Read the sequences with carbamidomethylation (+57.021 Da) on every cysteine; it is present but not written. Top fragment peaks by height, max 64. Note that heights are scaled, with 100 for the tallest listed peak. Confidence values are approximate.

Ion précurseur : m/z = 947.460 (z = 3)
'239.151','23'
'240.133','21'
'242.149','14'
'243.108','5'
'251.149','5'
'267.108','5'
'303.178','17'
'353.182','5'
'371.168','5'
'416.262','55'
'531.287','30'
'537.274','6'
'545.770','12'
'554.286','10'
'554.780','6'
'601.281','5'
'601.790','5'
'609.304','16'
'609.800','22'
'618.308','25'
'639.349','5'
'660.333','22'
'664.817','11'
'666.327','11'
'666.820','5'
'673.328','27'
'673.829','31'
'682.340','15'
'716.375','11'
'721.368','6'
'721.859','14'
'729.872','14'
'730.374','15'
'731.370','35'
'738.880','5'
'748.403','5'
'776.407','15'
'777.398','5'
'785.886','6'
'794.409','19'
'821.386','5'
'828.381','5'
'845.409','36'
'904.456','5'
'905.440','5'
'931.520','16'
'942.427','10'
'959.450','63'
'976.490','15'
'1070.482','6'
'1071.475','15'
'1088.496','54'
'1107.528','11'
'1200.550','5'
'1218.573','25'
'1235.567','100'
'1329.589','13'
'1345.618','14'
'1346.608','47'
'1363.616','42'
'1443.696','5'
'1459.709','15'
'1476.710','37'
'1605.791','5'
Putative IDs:
1. QKGTQLHEANQQLQFENNAEDLQR selected as M+1 - very likely, 90%
Formula: C118H187N39O43 | Calculated monoisotopic mass: 2838.3645 Da | Matched intensity: 83% | Protein: Spectrin alpha chain, erythrocytic 1 (SPTA1, P02549) | Location: 678-701 | Species: Homo sapiens | Precursor neutral mass: 2839.358 Da (M+1 peak)
Interpreted peaks: b2-H2O 239.151 | b2-NH3 240.133 | internal QL 242.149 | internal NQ 243.108 | internal LH 251.149 | internal HE 267.108 | y2 303.178 | internal NQQ 371.168 | y3 416.262 | y4 531.287 | b10-NH3^2 545.770 | b10^2 554.286 | b11-H2O^2 609.304 | b11-NH3^2 609.800 | b11^2 618.308 | b6-NH3 639.349 | y5 660.333 | b12-H2O^2 673.328 | b12-NH3^2 673.829 | b12^2 682.340 | b13-H2O^2 729.872 | b13-NH3^2 730.374 | y6 731.370 | b13^2 738.880 | b7-NH3 776.407 | y7-NH3 828.381 | y7 845.409 | b8-H2O 904.456 | b8-NH3 905.440 | y8-NH3 942.427 | y8 959.450 | b9-NH3 976.490 | y9-H2O 1070.482 | y9-NH3 1071.475 | y9 1088.496 | b11-NH3 1218.573 | y10 1235.567 | y11-H2O 1345.618 | y11-NH3 1346.608 | y11 1363.616 | y12 1476.710

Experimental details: Sample species: Homo sapiens. Sample conditions: material: lung tissue; clinical group: adjacent non-tumor lung; method: label-free LC-MS/MS, Q Exactive, basic reversed-phase fractionation; fraction: bRPLC fraction 08. Proteins were proteolysed with trypsin. The fragmentation method was HCD.